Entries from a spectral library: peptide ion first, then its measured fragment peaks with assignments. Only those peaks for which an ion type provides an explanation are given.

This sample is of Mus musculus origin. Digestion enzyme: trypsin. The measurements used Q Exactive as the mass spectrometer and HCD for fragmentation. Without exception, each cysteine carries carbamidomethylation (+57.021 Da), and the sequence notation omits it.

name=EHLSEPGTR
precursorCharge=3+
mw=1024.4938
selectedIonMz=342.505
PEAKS
74.060 | 10 [imm(T)]
84.045 | 33 [imm(E-18)]
86.097 | 100 [imm(L/I)]
102.055 | 28 [a1]
110.071 | 41 [imm(H)]
112.087 | 9 [imm(R-17)]
158.091 | 7 [y1-17]
175.118 | 40 [y1]
215.623 | 16 [y4(2+)]
249.097 | 19 [b2-18]
267.107 | 17 [b2]
333.187 | 29 [y3]
362.180 | 7 [b3-18]
380.193 | 12 [b3]
430.239 | 20 [y4]
449.217 | 7 [b4-18]
Confidence: confident, 98%

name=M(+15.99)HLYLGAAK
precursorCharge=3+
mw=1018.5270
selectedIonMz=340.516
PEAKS
84.081 | 20 [imm(K-17)]
86.097 | 100 [imm(L/I)]
101.071 | 8 [internal-GA-28]
110.071 | 6 [imm(H)]
129.065 | 9 [internal-GA]
129.102 | 28 [y1-18]
130.086 | 19 [y1-17]
136.075 | 20 [imm(Y)]
145.097 | 5 [y3(2+)]
147.112 | 32 [y1]
171.113 | 2 [internal-LG]
200.103 | 3 [internal-GAA]
200.138 | 7 [y2-18]
218.149 | 28 [y2]
221.101 | 5 [b2-64]
285.101 | 14 [b2]
289.186 | 7 [y3]
334.186 | 7 [b3-64]
346.207 | 37 [y4]
398.183 | 22 [b3]
459.290 | 5 [y5]
533.252 | 6 [a4]
561.246 | 8 [b4]
Confidence: confident, 99%

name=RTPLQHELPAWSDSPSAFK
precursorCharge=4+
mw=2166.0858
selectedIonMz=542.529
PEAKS
159.091 | 93 [imm(W)]
169.097 | 13 [internal-PA]
183.110 | 8 [y3(2+)]
185.091 | 8 [internal-SP]
203.065 | 12 [internal-SD]
294.180 | 14 [y2]
367.207 | 32 [b6(2+)]
431.730 | 66 [b7(2+)]
488.270 | 100 [b8(2+)]
536.797 | 12 [b9(2+)]
549.304 | 45 [y5]
572.321 | 13 [b10(2+)]
596.350 | 31 [b5]
619.303 | 9 [y6-17]
636.335 | 37 [y6]
751.362 | 27 [y7]
838.391 | 34 [y8]
862.452 | 10 [b7]
975.531 | 33 [b8]
Confidence: confident, 99%

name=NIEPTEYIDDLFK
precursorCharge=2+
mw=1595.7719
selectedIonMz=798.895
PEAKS
120.080 | 47 [imm(F)]
129.102 | 20 [y1-18]
130.085 | 12 [y1-17]
136.075 | 24 [imm(Y)]
147.112 | 20 [y1]
171.112 | 13 [internal-PT-28]
199.106 | 14 [internal-PT]
200.138 | 100 [a2]
201.121 | 16 [internal-ID-28]
211.106 | 14 [b2-17]
227.101 | 10 [internal-EP]
228.133 | 60 [b2]
229.116 | 7 [internal-ID]
243.132 | 6 [internal-IE]
294.179 | 9 [y2]
329.178 | 7 [a3]
340.148 | 7 [b3-17]
344.141 | 6 [internal-IDD]
357.175 | 24 [b3]
491.209 | 9 [internal-PTEY]
522.294 | 12 [y4]
604.290 | 7 [internal-PTEYI]
620.803 | 6 [y10(2+)]
621.305 | 6 [y10(2+) M+1]
637.316 | 15 [y5]
750.398 | 15 [y6]
913.454 | 19 [y7]
1042.514 | 9 [y8]
1143.557 | 19 [y9]
1240.604 | 50 [y10]
1351.637 | 10 [y11-18]
1369.642 | 13 [y11]
Confidence: confident, 99%